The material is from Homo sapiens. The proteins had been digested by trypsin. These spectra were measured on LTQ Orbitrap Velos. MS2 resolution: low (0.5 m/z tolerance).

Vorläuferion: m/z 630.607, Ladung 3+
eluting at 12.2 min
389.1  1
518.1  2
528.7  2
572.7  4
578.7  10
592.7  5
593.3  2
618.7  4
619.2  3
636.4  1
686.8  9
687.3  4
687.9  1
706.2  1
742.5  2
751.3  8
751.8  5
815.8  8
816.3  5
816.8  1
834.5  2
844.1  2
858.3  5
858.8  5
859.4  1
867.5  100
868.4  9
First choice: GVCEETSGAYEKTDTDGK
Match confidence: near certain
Modified residues: none | Calculated mass: 1888.7997 Da | Bond coverage: 6 of 17 | Source protein: Protein AMBP (AMBP, P02760)
Ion assignments:
m/z 528.7: y9²⁺
m/z 592.7: y11²⁺
m/z 686.8: y13²⁺
m/z 751.3: y14²⁺
m/z 815.8: y15²⁺
m/z 867.5: y16²⁺
m/z 578.7: y16³⁺
m/z 389.1: b4
m/z 706.2: b7
m/z 858.3: y16-H2O²⁺
m/z 618.7: b12-H2O²⁺